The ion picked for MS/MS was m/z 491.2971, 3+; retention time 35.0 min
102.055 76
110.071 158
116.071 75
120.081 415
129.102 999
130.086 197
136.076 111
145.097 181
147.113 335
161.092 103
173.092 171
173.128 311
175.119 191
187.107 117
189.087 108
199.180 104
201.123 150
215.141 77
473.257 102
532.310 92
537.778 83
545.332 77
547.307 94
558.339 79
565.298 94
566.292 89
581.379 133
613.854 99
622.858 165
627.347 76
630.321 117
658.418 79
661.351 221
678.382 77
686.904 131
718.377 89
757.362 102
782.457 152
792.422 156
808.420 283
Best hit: VKESIEKLEVAVK (prob. 0.99)
Modified residues: none; Formula: C66H118N16O21; Precursor error: +2.5 ppm; Bonds covered: 7 of 12; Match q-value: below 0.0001; Precursor neutral mass: 1470.869 Da; Residues whose order the peaks leave open: S4-K7, E9-A11
Ion assignments:
102.055 → imm(E)
129.102 → y1-H2O
130.086 → y1-NH3
147.113 → y1
545.332 → y5
558.339 → y10^2
613.854 → b11^2
622.858 → y11^2
658.418 → y6
678.382 → y12-NH3^2
686.904 → y12^2

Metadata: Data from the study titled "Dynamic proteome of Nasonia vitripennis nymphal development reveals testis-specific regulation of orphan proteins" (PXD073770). Taxon: Nasonia vitripennis. Digest: trypsin. The peptides were measured on Q Exactive HF.